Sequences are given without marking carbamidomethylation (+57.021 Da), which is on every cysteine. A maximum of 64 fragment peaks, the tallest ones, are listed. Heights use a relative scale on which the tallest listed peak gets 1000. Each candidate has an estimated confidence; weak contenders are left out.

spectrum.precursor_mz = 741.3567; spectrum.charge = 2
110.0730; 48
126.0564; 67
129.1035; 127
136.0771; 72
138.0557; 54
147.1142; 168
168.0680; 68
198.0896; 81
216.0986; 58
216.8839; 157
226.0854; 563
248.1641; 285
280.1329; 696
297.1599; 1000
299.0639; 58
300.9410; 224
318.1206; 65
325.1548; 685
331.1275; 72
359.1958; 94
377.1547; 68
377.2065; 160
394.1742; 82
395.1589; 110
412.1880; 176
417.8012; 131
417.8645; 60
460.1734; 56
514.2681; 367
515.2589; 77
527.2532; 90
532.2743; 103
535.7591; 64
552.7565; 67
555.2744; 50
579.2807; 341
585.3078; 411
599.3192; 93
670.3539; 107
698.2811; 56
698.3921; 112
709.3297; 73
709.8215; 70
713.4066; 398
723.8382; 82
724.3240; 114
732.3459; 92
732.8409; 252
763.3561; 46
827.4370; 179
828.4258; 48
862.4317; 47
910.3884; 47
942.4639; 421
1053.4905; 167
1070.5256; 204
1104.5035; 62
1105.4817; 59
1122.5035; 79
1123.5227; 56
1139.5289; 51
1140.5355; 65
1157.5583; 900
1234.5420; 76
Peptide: D(-h2o)QVSQDEIAHETK
Probability: 90%
PTMs: dehydration on D1; Backbone bonds with an ion: 11 of 12; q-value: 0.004; Protein: Elongation factor Ts (tsf, A0AAW9JZS4); Residues: 195-207; Organism: Carnobacterium maltaromaticum; Precursor neutral mass: 1480.699 Da
Peak labels:
147.1142 y1
248.1641 y2
377.2065 y3
514.2681 y4
585.3078 y5
698.3921 y6
827.4370 y7
942.4639 y8
1070.5256 y9
1157.5583 y10
579.2807 y10++
226.0854 b2
325.1548 b3
412.1880 b4
1234.5420 b11
129.1035 y1-H2O
359.1958 y3-H2O
1053.4905 y9-NH3
527.2532 y9-NH3++
1140.5355 y10-NH3
394.1742 b4-H2O
395.1589 b4-NH3
198.0896 a2
297.1599 a3
732.3459 parent-H2O++
732.8409 parent-NH3++
216.0986 SQ internal
331.1275 SQD internal
460.1734 SQDE internal
110.0730 imm(H)

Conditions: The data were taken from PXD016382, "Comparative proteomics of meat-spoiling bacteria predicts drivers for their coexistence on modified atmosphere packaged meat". Conditions of this sample: material: bacterial cells; medium: meat simulation medium; time: exponential growth phase. The digest was prepared with trypsin. Instrument = Q Exactive HF-X; fragmentation = HCD.